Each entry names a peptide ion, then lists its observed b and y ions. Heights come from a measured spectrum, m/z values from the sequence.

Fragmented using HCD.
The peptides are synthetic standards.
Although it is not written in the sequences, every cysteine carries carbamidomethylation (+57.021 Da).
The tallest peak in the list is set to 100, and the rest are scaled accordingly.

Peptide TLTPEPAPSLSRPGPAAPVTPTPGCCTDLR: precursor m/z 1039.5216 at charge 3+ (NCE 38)
175.12 ... 18 y_1;
215.14 ... 50 b_2;
288.20 ... 100 y_2;
316.19 ... 11 b_3;
403.23 ... 3 y_3;
412.67 ... 1 y_6++;
489.71 ... 16 y_8++;
504.28 ... 2 y_4;
540.23 ... 1 y_9++;
588.76 ... 2 y_10++;
674.37 ... 1 b_13++;
824.34 ... 2 y_6;
881.36 ... 6 y_7;
978.41 ... 26 y_8;
1055.51 ... 2 y_20++;
1079.46 ... 4 y_9;
1112.05 ... 2 y_21++;
1155.57 ... 3 y_22++;
1176.51 ... 32 y_10;
1204.10 ... 31 y_23++;
1239.61 ... 5 y_24++;
1277.56 ... 8 y_11;
1288.14 ... 42 y_25++;
1352.66 ... 3 y_26++;
1376.63 ... 2 y_12;
1401.19 ... 14 y_27++;
1473.68 ... 10 y_13;
1544.72 ... 1 y_14;
1866.88 ... 4 y_18

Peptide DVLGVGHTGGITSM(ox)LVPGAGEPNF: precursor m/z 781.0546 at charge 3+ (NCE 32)
166.09 ... 72 y_1;
215.10 ... 29 b_2;
280.13 ... 21 y_2;
328.19 ... 13 b_3;
377.18 ... 100 y_3;
385.21 ... 17 b_4;
484.28 ... 7 b_5;
503.77 ... 6 b_11++;
554.29 ... 11 b_12++;
597.81 ... 8 b_13++;
671.33 ... 14 b_14++;
678.36 ... 7 b_7;
727.87 ... 8 b_15++;
779.40 ... 9 b_8;
788.36 ... 93 y_8;
893.45 ... 17 b_10;
1006.53 ... 31 b_11;
1107.58 ... 16 b_12

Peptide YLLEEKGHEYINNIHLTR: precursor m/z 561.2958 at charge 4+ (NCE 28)
175.12 ... 16 y_1;
263.66 ... 3 y_4++;
277.15 ... 19 b_2;
389.25 ... 4 y_3;
434.24 ... 3 y_7++;
490.79 ... 3 y_8++;
526.31 ... 16 y_4;
532.29 ... 4 y_13+++;
550.27 ... 8 b_9++;
572.32 ... 5 y_9++;
575.30 ... 8 y_14+++;
618.31 ... 15 y_15+++;
618.64 ... 9 b_15+++;
636.84 ... 6 y_10++;
656.01 ... 100 y_16+++;
656.34 ... 100 b_16+++;
688.35 ... 5 b_11++;
693.70 ... 11 y_17+++;
705.37 ... 4 y_11++;
733.88 ... 6 y_12++;
802.39 ... 5 b_13++;
862.45 ... 4 y_14++;
867.48 ... 6 y_7

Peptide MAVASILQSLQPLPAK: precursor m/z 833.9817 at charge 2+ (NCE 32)
147.11 ... 32 y_1;
203.08 ... 29 b_2;
302.15 ... 21 b_3;
315.20 ... 76 y_3;
373.19 ... 100 b_4;
525.34 ... 52 y_5;
853.51 ... 27 y_8;
981.57 ... 18 y_9;
1094.66 ... 45 y_10;
1294.77 ... 59 y_12;
1365.81 ... 18 y_13

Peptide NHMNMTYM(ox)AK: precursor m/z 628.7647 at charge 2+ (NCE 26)
147.11 ... 7 y_1;
218.15 ... 10 y_2;
252.11 ... 100 b_2;
365.14 ... 4 b_6++;
365.19 ... 6 y_3;
383.15 ... 31 b_3;
497.19 ... 7 b_4;
520.19 ... 4 b_8++;
528.25 ... 6 y_4;
571.74 ... 54 y_9++;
628.23 ... 9 b_5;
729.28 ... 4 b_6;
760.34 ... 10 y_6;
874.38 ... 47 y_7;
892.34 ... 4 b_7;
1005.42 ... 83 y_8;
1039.38 ... 8 b_8;
1110.42 ... 6 b_9

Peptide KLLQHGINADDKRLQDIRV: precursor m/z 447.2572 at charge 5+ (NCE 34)
118.09 ... 15 y_1;
242.19 ... 6 b_2;
274.19 ... 10 y_2;
302.18 ... 5 b_8+++;
339.21 ... 6 b_6++;
343.22 ... 12 y_8+++;
355.27 ... 5 b_3;
381.56 ... 69 y_9+++;
387.27 ... 100 y_3;
419.90 ... 6 y_10+++;
443.58 ... 6 y_11+++;
450.27 ... 12 y_7++;
452.77 ... 17 b_8++;
481.60 ... 5 y_12+++;
488.29 ... 5 b_9++;
502.30 ... 14 y_4;
514.32 ... 51 y_8++;
538.30 ... 5 y_14+++;
545.80 ... 7 b_10++;
571.84 ... 27 y_9++;
583.98 ... 22 y_15+++;
629.35 ... 14 y_10++;
630.36 ... 4 y_5;
664.87 ... 14 y_11++;
721.89 ... 31 y_12++;
743.44 ... 5 y_6;
806.94 ... 16 y_14++

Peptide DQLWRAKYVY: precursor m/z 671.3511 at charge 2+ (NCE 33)
182.08 ... 24 y_1;
244.09 ... 100 b_2;
281.15 ... 27 y_2;
350.18 ... 1 b_5++;
357.18 ... 17 b_3;
449.75 ... 3 b_7++;
493.27 ... 1 y_7++;
531.28 ... 52 b_8++;
549.81 ... 4 y_8++;
572.31 ... 4 y_4;
580.81 ... 23 b_9++;
613.84 ... 2 y_9++;
643.34 ... 1 y_5;
699.36 ... 8 b_5;
770.39 ... 6 b_6;
799.45 ... 5 y_6;
898.49 ... 27 b_7;
985.53 ... 12 y_7;
1061.55 ... 11 b_8;
1098.61 ... 9 y_8;
1160.62 ... 2 b_9

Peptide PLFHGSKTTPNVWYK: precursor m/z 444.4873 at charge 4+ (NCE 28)
147.11 ... 25 y_1;
211.14 ... 17 b_2;
248.14 ... 24 b_4++;
276.65 ... 4 b_5++;
298.17 ... 7 y_4++;
310.18 ... 47 y_2;
323.84 ... 7 b_9+++;
355.19 ... 1 y_5++;
356.19 ... 16 b_10+++;
358.21 ... 5 b_3;
379.54 ... 9 y_9+++;
384.21 ... 5 b_7++;
394.21 ... 21 b_11+++;
403.71 ... 43 y_6++;
427.23 ... 6 b_12+++;
427.56 ... 5 y_11+++;
434.74 ... 6 b_8++;
454.24 ... 11 y_7++;
473.25 ... 13 y_12+++;
485.26 ... 33 b_9++;
489.26 ... 6 b_13+++;
495.27 ... 7 b_4;
496.26 ... 100 y_3;
522.27 ... 15 y_13+++;
543.61 ... 2 b_14+++;
552.29 ... 4 b_5;
559.96 ... 19 y_14+++;
568.81 ... 9 y_9++;
590.81 ... 38 b_11++;
595.32 ... 43 y_4;
612.32 ... 2 y_10++;
639.32 ... 5 b_6;
640.34 ... 21 b_12++;
640.84 ... 23 y_11++;
709.36 ... 28 y_12++;
709.37 ... 28 y_5;
733.38 ... 3 b_13++;
767.42 ... 3 b_7;
806.42 ... 18 y_6;
907.47 ... 2 y_7;
969.52 ... 2 b_9

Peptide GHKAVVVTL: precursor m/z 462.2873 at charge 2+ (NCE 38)
132.10 ... 47 y_1;
195.09 ... 61 b_2;
233.15 ... 100 y_2;
247.15 ... 3 b_5++;
296.68 ... 7 b_6++;
323.18 ... 18 b_3;
332.22 ... 15 y_3;
346.22 ... 2 b_7++;
394.22 ... 48 b_4;
396.74 ... 1 b_8++;
493.29 ... 51 b_5;
592.36 ... 48 b_6;
691.42 ... 9 b_7;
792.47 ... 1 b_8

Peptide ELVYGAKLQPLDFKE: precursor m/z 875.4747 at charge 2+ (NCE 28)
148.06 ... 3 y_1;
243.13 ... 90 b_2;
276.16 ... 42 y_2;
342.20 ... 50 b_3;
423.22 ... 68 y_3;
505.27 ... 7 b_4;
538.25 ... 21 y_4;
550.31 ... 3 b_10++;
562.29 ... 6 b_5;
623.35 ... 9 y_11++;
633.32 ... 12 b_6;
651.33 ... 4 y_5;
664.37 ... 5 b_12++;
704.88 ... 57 y_12++;
748.39 ... 100 y_6;
754.41 ... 46 y_13++;
761.42 ... 7 b_7;
801.95 ... 6 b_14++;
810.95 ... 22 y_14++;
874.50 ... 29 b_8;
876.45 ... 12 y_7;
989.53 ... 22 y_8;
1002.56 ... 71 b_9;
1099.61 ... 4 b_10;
1117.63 ... 21 y_9;
1188.66 ... 13 y_10;
1212.70 ... 13 b_11;
1245.68 ... 41 y_11;
1327.73 ... 44 b_12;
1408.75 ... 43 y_12;
1474.79 ... 16 b_13;
1507.82 ... 8 y_13

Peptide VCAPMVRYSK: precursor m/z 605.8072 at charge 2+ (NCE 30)
147.11 ... 12 y_1;
260.11 ... 33 b_2;
331.14 ... 18 b_3;
440.74 ... 24 y_7++;
476.26 ... 25 y_8++;
553.31 ... 3 y_4;
556.27 ... 27 y_9++;
652.38 ... 4 y_5;
783.42 ... 4 y_6;
880.47 ... 100 y_7;
951.51 ... 75 y_8;
1111.54 ... 5 y_9

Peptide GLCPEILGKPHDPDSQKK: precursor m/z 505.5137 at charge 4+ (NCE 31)
147.11 ... 85 y_1;
171.11 ... 61 b_2;
275.21 ... 23 y_2;
331.14 ... 28 b_3;
351.69 ... 47 y_6++;
477.74 ... 16 y_8++;
484.77 ... 19 b_9++;
488.27 ... 16 y_13+++;
490.30 ... 26 y_4;
526.26 ... 80 y_9++;
563.64 ... 99 y_15+++;
605.33 ... 35 y_5;
616.98 ... 59 y_16+++;
618.82 ... 67 y_11++;
659.33 ... 13 b_12++;
675.36 ... 100 y_12++;
702.38 ... 96 y_6;
731.90 ... 68 y_13++;
796.43 ... 39 y_14++;
817.41 ... 27 y_7;
968.52 ... 11 b_9